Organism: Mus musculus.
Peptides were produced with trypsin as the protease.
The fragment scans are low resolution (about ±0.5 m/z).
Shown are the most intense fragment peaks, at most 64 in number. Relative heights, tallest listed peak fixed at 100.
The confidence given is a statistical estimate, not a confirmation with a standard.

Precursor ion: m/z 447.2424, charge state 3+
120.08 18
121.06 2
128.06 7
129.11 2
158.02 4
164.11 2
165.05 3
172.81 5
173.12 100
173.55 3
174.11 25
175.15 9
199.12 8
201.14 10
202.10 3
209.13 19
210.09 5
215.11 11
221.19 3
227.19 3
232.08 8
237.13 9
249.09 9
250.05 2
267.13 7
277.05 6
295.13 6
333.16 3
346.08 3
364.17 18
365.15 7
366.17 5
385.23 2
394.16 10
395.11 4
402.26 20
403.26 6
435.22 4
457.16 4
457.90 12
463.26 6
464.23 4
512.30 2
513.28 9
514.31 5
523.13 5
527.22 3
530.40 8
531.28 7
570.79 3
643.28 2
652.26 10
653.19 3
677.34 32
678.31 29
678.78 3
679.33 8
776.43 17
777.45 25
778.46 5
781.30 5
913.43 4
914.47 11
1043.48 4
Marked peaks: 175.15 (y1); 232.08 (y2); 402.26 (y4); 530.40 (y5); 677.34 (y6); 776.43 (y7); 913.43 (y8); 201.14 (b2); 215.11 (y2-NH3); 385.23 (y4-NH3); 512.30 (y5-H2O); 173.12 (a2); 513.28 (y5-NH3 or y9-NH3^2+); 120.08 (immonium F); 403.26 (y4 isotope)
Likeliest peptide: SLPEHVFQGLGR - firm, 99%
Mods: none
Monoisotopic mass: 1338.7044 Da
Precursor mass error: +0.7 ppm
Observed mass: 1338.705 Da
Residues the ladder does not order: S1-L2, P3-E4, G9-L10